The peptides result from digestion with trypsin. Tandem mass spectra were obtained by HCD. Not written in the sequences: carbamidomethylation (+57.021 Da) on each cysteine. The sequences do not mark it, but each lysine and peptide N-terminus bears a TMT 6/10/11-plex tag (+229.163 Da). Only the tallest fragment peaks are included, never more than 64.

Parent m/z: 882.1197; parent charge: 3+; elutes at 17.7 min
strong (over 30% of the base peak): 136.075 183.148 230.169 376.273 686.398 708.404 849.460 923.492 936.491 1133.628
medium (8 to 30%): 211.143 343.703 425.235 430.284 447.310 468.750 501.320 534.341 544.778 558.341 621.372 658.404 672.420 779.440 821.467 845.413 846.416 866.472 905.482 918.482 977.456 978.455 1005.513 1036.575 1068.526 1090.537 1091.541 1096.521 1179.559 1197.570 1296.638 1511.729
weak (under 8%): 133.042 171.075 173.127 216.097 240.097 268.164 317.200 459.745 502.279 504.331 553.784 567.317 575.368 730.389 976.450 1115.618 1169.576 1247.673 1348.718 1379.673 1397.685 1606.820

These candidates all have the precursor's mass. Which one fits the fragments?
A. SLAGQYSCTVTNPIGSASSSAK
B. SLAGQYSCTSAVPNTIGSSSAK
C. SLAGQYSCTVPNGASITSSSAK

A - SLAGQYSCTVTNPIGSASSSAK. Counting the matched b and y ions gives 25 for A, 14 for B and 16 for C.

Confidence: firm
Assignments: 686.398 is b5 | 923.492 is y8 | 708.404 is y5 | 230.169 is cleaved tag | 136.075 is imm. Y | 1133.628 is y10 | 849.460 is b6 | 376.273 is y1 | 936.491 is b7 | 183.148 is int. PI-CO | 621.372 is y4 | 501.320 is b3 | 534.341 is y3 | 779.440 is y6 | 447.310 is y2 | 1096.521 is b8 | 866.472 is y7 | 1197.570 is b9 | 846.416 is y15-NH3^2 | 558.341 is b4 | 1179.559 is b9-H2O | 658.404 is a5 | 430.284 is b2 | 1036.575 is y9 | 821.467 is a6 | 1296.638 is b10 | 905.482 is y8-H2O | 918.482 is b7-H2O | 1511.729 is b12 | 1068.526 is a8 | 211.143 is int. PI | 133.042 is imm. C(cam) | 268.164 is int. PIG | 1379.673 is b11-H2O | 216.097 is int. TN | 1397.685 is b11 | 1348.718 is y12 | 567.317 is y10^2 | 317.200 is b1 | 1247.673 is y11 | 1169.576 is a9 | 1115.618 is y10-H2O